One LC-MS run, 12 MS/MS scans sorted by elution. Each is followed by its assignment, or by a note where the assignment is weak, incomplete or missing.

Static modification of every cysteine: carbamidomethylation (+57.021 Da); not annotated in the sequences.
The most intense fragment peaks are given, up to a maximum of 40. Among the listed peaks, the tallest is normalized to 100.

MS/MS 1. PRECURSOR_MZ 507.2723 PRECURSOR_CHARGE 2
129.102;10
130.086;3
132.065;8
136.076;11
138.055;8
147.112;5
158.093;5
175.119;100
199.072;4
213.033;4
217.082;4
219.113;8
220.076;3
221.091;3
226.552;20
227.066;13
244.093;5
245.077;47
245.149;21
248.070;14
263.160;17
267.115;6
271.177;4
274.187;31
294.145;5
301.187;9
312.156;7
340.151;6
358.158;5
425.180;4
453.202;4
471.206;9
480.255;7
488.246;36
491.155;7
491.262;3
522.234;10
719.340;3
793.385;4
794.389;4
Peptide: none found

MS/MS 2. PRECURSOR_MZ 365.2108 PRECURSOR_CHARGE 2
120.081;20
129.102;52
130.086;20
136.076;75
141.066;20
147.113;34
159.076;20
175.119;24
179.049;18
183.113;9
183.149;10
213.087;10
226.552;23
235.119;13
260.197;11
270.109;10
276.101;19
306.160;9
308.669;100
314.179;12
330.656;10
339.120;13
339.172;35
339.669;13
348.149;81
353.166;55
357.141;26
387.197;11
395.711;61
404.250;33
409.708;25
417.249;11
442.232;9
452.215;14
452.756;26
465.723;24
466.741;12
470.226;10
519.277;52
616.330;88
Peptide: LPDGSIK
Posterior probability: 0.90
Share of listed intensity explained: 42%
Peak labels:
mz,ion
147.113,y1
260.197,y2
404.250,y4
519.277,y5
616.330,y6
308.669,y6++
470.226,b5
129.102,y1-H2O
130.086,y1-NH3
452.215,b5-H2O
183.149,a2
442.232,a5
270.109,PDG internal
357.141,PDGS internal

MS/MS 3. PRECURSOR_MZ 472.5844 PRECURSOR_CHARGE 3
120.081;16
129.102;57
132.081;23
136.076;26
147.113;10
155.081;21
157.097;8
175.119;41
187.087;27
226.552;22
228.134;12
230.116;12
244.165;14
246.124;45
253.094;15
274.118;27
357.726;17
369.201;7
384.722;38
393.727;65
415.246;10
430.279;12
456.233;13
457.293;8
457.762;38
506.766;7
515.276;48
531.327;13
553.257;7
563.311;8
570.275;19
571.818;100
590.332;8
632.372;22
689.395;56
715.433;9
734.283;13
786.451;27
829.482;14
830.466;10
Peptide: SWIDAETRPGKR
Posterior probability: 0.95
Share of listed intensity explained: 35%
Peak labels:
mz,ion
175.119,y1
457.293,y4
357.726,y6++
457.762,y8++
515.276,y9++
571.818,y10++
274.118,b2
506.766,y9-NH3++
246.124,a2

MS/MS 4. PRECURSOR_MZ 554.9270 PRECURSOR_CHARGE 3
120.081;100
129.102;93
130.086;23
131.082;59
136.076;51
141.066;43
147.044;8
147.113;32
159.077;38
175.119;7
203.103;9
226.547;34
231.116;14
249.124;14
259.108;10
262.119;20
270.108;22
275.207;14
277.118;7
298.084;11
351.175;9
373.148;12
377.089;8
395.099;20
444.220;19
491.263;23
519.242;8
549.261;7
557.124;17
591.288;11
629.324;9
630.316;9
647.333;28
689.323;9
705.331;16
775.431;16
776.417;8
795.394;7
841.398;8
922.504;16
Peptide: unassigned

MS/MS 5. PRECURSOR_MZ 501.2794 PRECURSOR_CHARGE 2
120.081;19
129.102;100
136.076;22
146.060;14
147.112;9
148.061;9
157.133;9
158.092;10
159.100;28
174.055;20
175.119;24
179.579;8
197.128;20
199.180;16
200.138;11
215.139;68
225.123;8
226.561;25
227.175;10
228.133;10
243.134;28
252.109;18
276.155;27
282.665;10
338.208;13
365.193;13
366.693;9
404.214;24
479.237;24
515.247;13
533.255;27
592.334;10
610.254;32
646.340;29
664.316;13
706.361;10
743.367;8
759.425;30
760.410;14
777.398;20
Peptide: ELIEELQK
Posterior probability: 0.55
Peak labels:
mz,ion
147.112,y1
646.340,y5
759.425,y6
243.134,b2
129.102,y1-H2O
225.123,b2-H2O
338.208,b3-H2O
215.139,a2

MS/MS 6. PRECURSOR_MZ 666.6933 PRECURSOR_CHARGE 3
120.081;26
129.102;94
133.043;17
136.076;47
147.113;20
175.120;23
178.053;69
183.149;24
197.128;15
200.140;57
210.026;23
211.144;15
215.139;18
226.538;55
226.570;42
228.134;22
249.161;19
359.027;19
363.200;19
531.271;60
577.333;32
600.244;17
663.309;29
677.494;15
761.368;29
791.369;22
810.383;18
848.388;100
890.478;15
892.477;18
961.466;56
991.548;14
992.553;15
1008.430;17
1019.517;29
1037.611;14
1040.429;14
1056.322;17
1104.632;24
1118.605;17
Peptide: LPTIQKQEVLGGAGQDTSR
Posterior probability: 0.90
Share of listed intensity explained: 27%
Peak labels:
mz,ion
175.120,y1
363.200,y3
663.309,y6
791.369,y8
848.388,y9
961.466,y10
211.144,b2
1037.611,b9
183.149,a2
228.134,LGG internal

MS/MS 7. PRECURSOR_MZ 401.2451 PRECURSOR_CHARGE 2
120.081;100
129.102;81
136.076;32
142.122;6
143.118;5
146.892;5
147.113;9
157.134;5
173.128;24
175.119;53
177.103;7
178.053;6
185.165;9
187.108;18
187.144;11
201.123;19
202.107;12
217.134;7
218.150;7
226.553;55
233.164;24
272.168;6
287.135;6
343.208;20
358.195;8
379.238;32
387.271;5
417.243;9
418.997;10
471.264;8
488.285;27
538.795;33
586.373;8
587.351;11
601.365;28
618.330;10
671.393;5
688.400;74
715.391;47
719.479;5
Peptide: ISLAIER
Posterior probability: 0.90
Share of listed intensity explained: 29%
Peak labels:
mz,ion
175.119,y1
417.243,y3
488.285,y4
601.365,y5
688.400,y6
201.123,b2
287.135,y2-NH3
471.264,y4-NH3
173.128,a2

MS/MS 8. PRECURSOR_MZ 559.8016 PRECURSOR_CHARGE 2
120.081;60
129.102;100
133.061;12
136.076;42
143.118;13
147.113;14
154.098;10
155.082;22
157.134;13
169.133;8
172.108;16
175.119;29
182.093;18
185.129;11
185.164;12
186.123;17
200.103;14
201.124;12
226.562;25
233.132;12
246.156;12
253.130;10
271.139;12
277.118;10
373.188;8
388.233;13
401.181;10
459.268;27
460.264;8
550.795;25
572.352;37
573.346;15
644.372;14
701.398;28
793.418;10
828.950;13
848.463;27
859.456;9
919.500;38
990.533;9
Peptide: unassigned

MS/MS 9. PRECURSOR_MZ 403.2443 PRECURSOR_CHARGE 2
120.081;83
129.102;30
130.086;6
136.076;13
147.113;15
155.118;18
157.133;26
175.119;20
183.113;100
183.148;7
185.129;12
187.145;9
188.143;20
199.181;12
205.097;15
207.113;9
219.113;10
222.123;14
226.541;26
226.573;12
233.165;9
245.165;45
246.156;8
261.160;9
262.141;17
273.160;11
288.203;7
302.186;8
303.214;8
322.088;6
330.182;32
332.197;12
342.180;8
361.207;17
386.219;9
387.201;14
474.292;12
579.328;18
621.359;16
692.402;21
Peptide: IAFLVDK
Posterior probability: 0.95
Share of listed intensity explained: 36%
Peak labels:
mz,ion
147.113,y1
262.141,y2
361.207,y3
474.292,y4
621.359,y5
692.402,y6
185.129,b2
332.197,b3
129.102,y1-H2O
130.086,y1-NH3
157.133,a2
120.081,imm F

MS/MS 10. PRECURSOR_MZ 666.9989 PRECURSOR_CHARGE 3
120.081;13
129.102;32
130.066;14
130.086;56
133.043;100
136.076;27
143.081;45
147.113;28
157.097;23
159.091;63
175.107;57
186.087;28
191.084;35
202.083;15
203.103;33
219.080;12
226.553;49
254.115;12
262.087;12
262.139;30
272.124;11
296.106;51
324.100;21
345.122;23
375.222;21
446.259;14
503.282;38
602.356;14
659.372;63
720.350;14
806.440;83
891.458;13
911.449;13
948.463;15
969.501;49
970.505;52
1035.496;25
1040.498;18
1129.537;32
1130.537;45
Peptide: SMSNLQGKIEGYTNDITK
Posterior probability: 0.60
Peak labels:
mz,ion
147.113,y1
911.449,y8
1040.498,y9
219.080,b2
129.102,y1-H2O
130.086,y1-NH3
191.084,a2
136.076,imm Y
Probable co-eluting peptide: TTCYFGVGAIDK (2+, m/z 666.32): b2 203.103, y2 262.139, y3 375.222, y4 446.259, y5 503.282, y7 659.372, y8 806.440, y9 969.501, y10 1129.537

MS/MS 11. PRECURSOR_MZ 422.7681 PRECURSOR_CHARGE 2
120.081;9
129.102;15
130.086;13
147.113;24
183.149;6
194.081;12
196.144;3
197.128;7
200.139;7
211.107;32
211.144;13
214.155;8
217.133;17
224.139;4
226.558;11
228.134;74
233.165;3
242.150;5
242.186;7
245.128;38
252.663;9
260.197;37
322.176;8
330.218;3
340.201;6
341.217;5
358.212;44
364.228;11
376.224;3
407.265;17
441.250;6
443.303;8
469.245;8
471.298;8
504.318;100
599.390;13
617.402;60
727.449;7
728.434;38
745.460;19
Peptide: no confident match

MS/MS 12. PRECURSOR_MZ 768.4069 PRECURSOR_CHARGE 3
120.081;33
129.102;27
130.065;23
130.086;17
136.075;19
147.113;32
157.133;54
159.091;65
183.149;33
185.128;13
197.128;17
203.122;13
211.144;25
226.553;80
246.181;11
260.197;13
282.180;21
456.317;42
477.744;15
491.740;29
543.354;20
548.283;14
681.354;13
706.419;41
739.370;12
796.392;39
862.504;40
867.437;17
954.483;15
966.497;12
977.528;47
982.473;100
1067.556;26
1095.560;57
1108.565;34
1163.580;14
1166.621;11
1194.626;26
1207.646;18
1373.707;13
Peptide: unidentified
Some peaks fit a peptide that may have been co-isolated: NERPEIGWIVMDGVYSPVLK (3+, m/z 768.07): y1 147.113, y2 260.197, y4 456.317, y5 543.354, b6 739.370, b7 796.392, y8 862.504, y9 977.528, b8 982.473, b9 1095.560, y10 1108.565, b10 1194.626, y11 1207.646

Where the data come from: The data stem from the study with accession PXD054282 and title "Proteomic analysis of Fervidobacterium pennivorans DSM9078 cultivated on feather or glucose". Sample: Fervidobacterium pennivorans DSM 9078. The sample: strain: DSM 9078; genome: CP003260. The digest was prepared with trypsin. Tandem mass spectra were obtained on Orbitrap Exploris 480.